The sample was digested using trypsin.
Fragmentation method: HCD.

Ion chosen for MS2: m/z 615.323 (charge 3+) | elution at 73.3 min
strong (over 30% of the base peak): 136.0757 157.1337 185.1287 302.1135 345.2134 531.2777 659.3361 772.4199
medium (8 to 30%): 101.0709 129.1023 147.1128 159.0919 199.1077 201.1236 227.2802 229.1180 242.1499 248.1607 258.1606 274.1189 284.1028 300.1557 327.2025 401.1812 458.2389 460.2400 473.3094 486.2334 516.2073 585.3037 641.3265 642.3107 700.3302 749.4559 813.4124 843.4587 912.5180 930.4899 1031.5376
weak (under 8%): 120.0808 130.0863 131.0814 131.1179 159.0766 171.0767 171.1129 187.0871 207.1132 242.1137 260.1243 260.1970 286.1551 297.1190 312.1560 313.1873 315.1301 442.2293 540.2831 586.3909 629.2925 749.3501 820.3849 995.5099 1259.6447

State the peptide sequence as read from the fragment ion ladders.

The 3+ precursor ion, m/z 615.323, has neutral mass 1842.947 Da.

y ladder as read from the C-terminus, with water plus a proton (19.018) as the base:
y1 147.1128: +128.0950 = K
y2 248.1607: +101.0479 = T
y3 345.2134: +97.0527 = P
y4 460.2400: +115.0266 = D
y5 531.2777: +71.0377 = A
y6 659.3361: +128.0584 = Q
y7 772.4199: +113.0838 = L/I
y8 843.4587: +71.0388 = A
y9 930.4899: +87.0312 = S
y10 1031.5376: +101.0477 = T
y12 1259.6447: +228.1071 = maybe D + L/I, or E + V, or M + P; order not shown
Subtracting the last y ion from MH+: 584.31 = a gap (residues unknown)

With a proton (1.007) as the starting point, the b ladder from the N-terminus reads:
b2 185.1287: +184.1214 = maybe A + L/I; order not shown
b3 300.1557: +115.0270 = D
b4 486.2334: +186.0777 = W
b5 585.3037: +99.0703 = V
b6 700.3302: +115.0265 = D
b7 813.4124: +113.0822 = L/I

These steps get as far as <184.1214>DWVDLTSALQADPTK, leaving the gaps open. Mass does not tell L from I, so L stands for either.

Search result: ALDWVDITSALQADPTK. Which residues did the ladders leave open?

184.1214 = AL (calculated 184.121)
Peptide mass: 1842.936 Da (calculated).

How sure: almost certain
Peak assignments:
imm. Q	101.0709
y1-H2O	129.1023
y1-NH3	130.0863
internal SA-CO	131.0814
y1	147.1128
a2	157.1337
internal SA	159.0766
imm. W	159.0919
internal PT-CO	171.1129
b2	185.1287
internal PT	199.1077
internal LD-CO	201.1236
internal LD	229.1180
internal TSA-H2O	242.1137
internal LQ	242.1499
y2	248.1607
internal WV-CO	258.1606
internal TSA	260.1243
internal DW-CO	274.1189
internal WV	286.1551
b3	300.1557
internal DW	302.1135
internal ALQ	313.1873
internal QAD	315.1301
y3-H2O	327.2025
y3	345.2134
internal DWV	401.1812
y4-H2O	442.2293
a4	458.2389
y4	460.2400
b4	486.2334
internal DWVD	516.2073
y5	531.2777
b5	585.3037
y6-H2O	641.3265
y6-NH3	642.3107
y6	659.3361
b6	700.3302
y7	772.4199
b7	813.4124
y8	843.4587
y9	930.4899
y10	1031.5376
y12	1259.6447